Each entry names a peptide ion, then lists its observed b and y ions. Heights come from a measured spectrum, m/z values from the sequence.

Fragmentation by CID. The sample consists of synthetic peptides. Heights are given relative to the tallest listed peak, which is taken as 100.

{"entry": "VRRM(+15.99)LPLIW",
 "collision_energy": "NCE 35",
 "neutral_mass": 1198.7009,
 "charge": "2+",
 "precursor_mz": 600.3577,
 "peak_list": [[205.10,100,"y1"],[256.18,1,"b2"],[280.16,1,"b4++"],[318.18,17,"y2"],[385.23,3,"b6++"],[412.28,4,"b3"],[431.27,2,"y3"],[441.77,64,"b7++"],[498.31,78,"b8++"],[528.32,12,"y4"],[559.31,7,"b4"],[641.40,4,"y5"],[672.40,4,"b5"],[769.45,4,"b6"],[788.44,2,"y6"],[882.53,23,"b7"],[944.54,1,"y7"],[995.62,39,"b8"],[1100.64,2,"y8"]]}

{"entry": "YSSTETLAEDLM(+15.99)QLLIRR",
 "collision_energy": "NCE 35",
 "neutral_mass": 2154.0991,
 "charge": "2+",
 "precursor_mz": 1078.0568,
 "peak_list": [[331.22,1,"y2"],[338.13,2,"b3"],[439.18,1,"b4"],[444.30,2,"y3"],[557.39,6,"y4"],[568.22,3,"b5"],[587.34,10,"y9++"],[669.27,5,"b6"],[670.47,9,"y5"],[687.38,11,"y11++"],[743.92,8,"y12++"],[782.36,17,"b7"],[794.45,34,"y13++"],[798.53,13,"y6"],[853.39,8,"b8"],[945.57,13,"y7"],[953.01,20,"y16++"],[982.44,20,"b9"],[1058.65,100,"y8"],[1097.46,31,"b10"],[1173.68,18,"y9"],[1210.55,7,"b11"],[1302.72,3,"y10"],[1373.76,9,"y11"],[1486.84,2,"y12"],[1587.89,2,"y13"],[1598.73,4,"b14"],[1711.81,1,"b15"],[1716.93,1,"y14"],[1817.98,1,"y15"],[1824.89,1,"b16"],[1992.04,1,"y17"]]}

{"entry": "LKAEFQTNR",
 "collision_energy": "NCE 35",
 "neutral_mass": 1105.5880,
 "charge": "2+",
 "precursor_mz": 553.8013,
 "peak_list": [[175.12,1,"y1"],[242.19,14,"b2"],[289.16,1,"y2"],[295.17,2,"b5++"],[313.22,4,"b3"],[333.17,1,"y5++"],[359.20,1,"b6++"],[390.21,6,"y3"],[433.21,1,"y7++"],[442.27,4,"b4"],[497.26,27,"y8++"],[518.27,8,"y4"],[589.33,3,"b5"],[665.34,24,"y5"],[717.39,3,"b6"],[794.38,22,"y6"],[818.44,1,"b7"],[865.42,100,"y7"],[932.48,1,"b8"],[993.51,1,"y8"]]}

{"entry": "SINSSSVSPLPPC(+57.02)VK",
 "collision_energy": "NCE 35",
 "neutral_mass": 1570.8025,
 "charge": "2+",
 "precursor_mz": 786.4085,
 "peak_list": [[246.18,1,"y2"],[315.17,1,"b3"],[402.20,2,"b4"],[405.73,1,"y7++"],[406.21,1,"y3"],[449.25,1,"y8++"],[489.23,2,"b5"],[503.26,5,"y4"],[542.30,1,"y10++"],[576.26,2,"b6"],[585.81,1,"y11++"],[600.32,100,"y5"],[629.33,1,"y12++"],[675.33,10,"b7"],[686.35,12,"y13++"],[713.40,4,"y6"],[742.89,2,"y14++"],[762.36,10,"b8"],[810.45,42,"y7"],[859.42,3,"b9"],[897.49,73,"y8"],[972.50,43,"b10"],[996.55,12,"y9"],[1069.55,3,"b11"],[1083.59,15,"y10"],[1166.61,1,"b12"],[1170.62,5,"y11"],[1257.65,4,"y12"],[1326.64,2,"b13"],[1371.69,2,"y13"],[1425.70,6,"b14"]]}

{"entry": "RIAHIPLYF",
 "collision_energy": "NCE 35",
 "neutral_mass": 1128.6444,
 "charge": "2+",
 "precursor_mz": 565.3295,
 "peak_list": [[166.09,1,"y1"],[239.65,1,"b4++"],[270.19,1,"b2"],[296.19,3,"b5++"],[329.15,22,"y2"],[341.23,2,"b3"],[344.72,9,"b6++"],[395.22,1,"y6++"],[401.26,54,"b7++"],[442.23,1,"y3"],[478.29,13,"b4"],[482.79,83,"b8++"],[487.28,1,"y8++"],[539.29,71,"y4"],[591.37,100,"b5"],[652.37,6,"y5"],[688.43,1,"b6"],[789.43,1,"y6"],[801.51,21,"b7"],[860.47,1,"y7"],[964.57,4,"b8"],[973.55,1,"y8"]]}

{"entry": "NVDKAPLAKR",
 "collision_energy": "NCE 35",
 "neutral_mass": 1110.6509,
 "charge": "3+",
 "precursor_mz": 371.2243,
 "peak_list": [[152.11,1,"y2++"],[175.12,11,"y1"],[187.63,2,"y3++"],[214.12,9,"b2"],[229.12,1,"b4++"],[244.17,5,"y4++"],[264.64,1,"b5++"],[292.70,41,"y5++"],[303.21,6,"y2"],[313.17,10,"b6++"],[328.22,45,"y6++"],[329.15,9,"b3"],[374.25,3,"y3"],[392.26,48,"y7++"],[405.23,2,"b8++"],[449.78,100,"y8++"],[457.24,2,"b4"],[469.28,1,"b9++"],[487.34,7,"y4"],[499.31,29,"y9++"],[528.28,5,"b5"],[584.39,16,"y5"],[625.33,1,"b6"],[655.42,8,"y6"],[738.41,1,"b7"],[809.45,1,"b8"]]}

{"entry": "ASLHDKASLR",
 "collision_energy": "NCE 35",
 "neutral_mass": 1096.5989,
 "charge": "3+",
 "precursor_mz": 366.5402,
 "peak_list": [[159.08,18,"b2"],[175.12,4,"y1"],[188.12,1,"y3++"],[205.11,1,"b4++"],[223.64,7,"y4++"],[262.63,2,"b5++"],[272.16,2,"b3"],[287.69,48,"y5++"],[288.20,48,"y2"],[345.20,61,"y6++"],[362.19,1,"b7++"],[375.24,16,"y3"],[405.71,10,"b8++"],[409.22,16,"b4"],[413.73,51,"y7++"],[446.27,36,"y4"],[470.27,100,"y8++"],[513.79,64,"y9++"],[524.25,16,"b5"],[574.37,8,"y5"],[652.34,4,"b6"],[689.39,14,"y6"],[723.38,1,"b7"],[826.45,1,"y7"]]}

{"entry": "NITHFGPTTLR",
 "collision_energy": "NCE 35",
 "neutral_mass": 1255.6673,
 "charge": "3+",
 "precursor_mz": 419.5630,
 "peak_list": [[175.12,1,"y1"],[195.13,1,"y3++"],[228.13,8,"b2"],[233.62,1,"b4++"],[288.20,1,"y2"],[294.18,3,"y5++"],[307.16,1,"b5++"],[322.69,1,"y6++"],[329.18,1,"b3"],[335.67,1,"b6++"],[384.20,1,"b7++"],[389.25,1,"y3"],[396.22,5,"y7++"],[434.72,1,"b8++"],[464.75,1,"y8++"],[466.24,1,"b4"],[485.24,1,"b9++"],[490.30,1,"y4"],[515.28,100,"y9++"],[541.79,2,"b10++"],[571.82,4,"y10++"],[587.35,1,"y5"],[613.31,1,"b5"],[644.37,1,"y6"],[670.33,1,"b6"],[791.44,1,"y7"],[868.43,1,"b8"],[928.50,1,"y8"],[969.48,1,"b9"]]}

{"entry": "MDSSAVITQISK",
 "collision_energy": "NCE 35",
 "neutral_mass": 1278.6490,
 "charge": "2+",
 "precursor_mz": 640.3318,
 "peak_list": [[234.14,10,"y2"],[247.07,10,"b2"],[334.11,6,"b3"],[345.21,4,"y6++"],[347.23,11,"y3"],[421.14,3,"b4"],[430.27,1,"y8++"],[475.29,26,"y4"],[492.18,22,"b5"],[517.30,3,"y10++"],[576.34,67,"y5"],[591.24,33,"b6"],[689.42,100,"y6"],[704.33,26,"b7"],[788.49,85,"y7"],[805.38,12,"b8"],[859.52,27,"y8"],[933.43,11,"b9"],[946.56,13,"y9"],[1033.59,31,"y10"],[1046.52,16,"b10"],[1133.55,10,"b11"],[1148.62,8,"y11"]]}

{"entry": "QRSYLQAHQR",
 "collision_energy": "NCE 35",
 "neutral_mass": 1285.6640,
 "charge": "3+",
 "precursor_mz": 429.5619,
 "peak_list": [[143.09,8,"b2++"],[152.09,1,"y2++"],[175.12,55,"y1"],[220.62,25,"y3++"],[256.14,12,"y4++"],[268.13,9,"b4++"],[285.17,4,"b2"],[303.18,30,"y2"],[320.17,16,"y5++"],[324.68,8,"b5++"],[372.20,18,"b3"],[376.71,18,"y6++"],[388.71,35,"b6++"],[424.22,100,"b7++"],[440.24,50,"y3"],[458.24,59,"y7++"],[492.75,21,"b8++"],[501.76,22,"y8++"],[511.27,67,"y4"],[535.26,79,"b4"],[556.78,28,"b9++"],[639.33,20,"y5"],[648.35,29,"b5"],[752.42,1,"y6"],[776.40,7,"b6"],[847.44,8,"b7"],[984.50,1,"b8"],[1002.51,1,"y8"]]}

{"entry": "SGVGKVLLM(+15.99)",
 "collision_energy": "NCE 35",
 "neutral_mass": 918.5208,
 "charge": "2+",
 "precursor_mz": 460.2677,
 "peak_list": [[145.06,2,"b2"],[166.05,21,"y1"],[215.13,2,"b5++"],[244.13,22,"b3"],[279.14,45,"y2"],[301.15,3,"b4"],[310.20,1,"y5++"],[321.20,1,"b7++"],[377.74,1,"b8++"],[388.24,59,"y7++"],[392.22,7,"y3"],[416.75,4,"y8++"],[429.25,7,"b5"],[491.29,7,"y4"],[528.31,7,"b6"],[619.38,7,"y5"],[641.40,47,"b7"],[676.41,100,"y6"],[754.48,47,"b8"],[775.47,8,"y7"],[832.50,1,"y8"]]}